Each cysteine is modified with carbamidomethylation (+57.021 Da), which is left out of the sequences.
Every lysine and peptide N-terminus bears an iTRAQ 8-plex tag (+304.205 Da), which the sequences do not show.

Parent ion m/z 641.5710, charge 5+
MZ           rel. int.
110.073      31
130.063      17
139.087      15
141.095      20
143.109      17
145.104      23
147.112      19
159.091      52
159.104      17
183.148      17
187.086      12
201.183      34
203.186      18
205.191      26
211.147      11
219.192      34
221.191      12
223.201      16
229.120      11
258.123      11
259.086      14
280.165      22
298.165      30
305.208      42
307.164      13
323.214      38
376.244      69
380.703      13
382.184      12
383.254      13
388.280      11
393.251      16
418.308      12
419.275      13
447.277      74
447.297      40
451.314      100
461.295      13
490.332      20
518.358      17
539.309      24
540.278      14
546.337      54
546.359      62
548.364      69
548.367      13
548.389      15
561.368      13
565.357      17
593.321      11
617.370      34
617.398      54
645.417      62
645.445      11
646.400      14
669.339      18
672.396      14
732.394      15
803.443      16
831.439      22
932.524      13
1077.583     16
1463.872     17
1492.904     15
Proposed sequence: AAVAWEAGKPLSIEEVEVAPPK (fairly high)
Mods: only the fixed ones
Elemental formula: C126[13C]21H239N34[15N]3O41
Mass error: -5.7 ppm
Share of listed intensity explained: 35%
Bonds covered: 8 of 21
Source protein: S-(hydroxymethyl)glutathione dehydrogenase (ADH5, A0ABI7ZZ88)
Protein's organism: Felis catus
Observed mass: 3202.819 Da
Residues the ladder does not order: W5-E6, A7-A19
Peak labels: 159.091 (Imm-W), 323.214 (y3++), 376.244 (b1), 447.277 (b2), 451.314 (y1), 518.358 (a3), 546.359 (b3), 548.367 (y2), 617.398 (b4), 645.417 (y3), 669.339 (internal PLSIEE), 932.524 (b6)

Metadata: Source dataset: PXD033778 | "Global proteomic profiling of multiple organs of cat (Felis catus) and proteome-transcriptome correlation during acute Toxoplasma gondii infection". The sample under study is from Felis catus. Sample details: time: 7 days post-infection. The proteins had been digested by trypsin. The data come from TripleTOF 5600.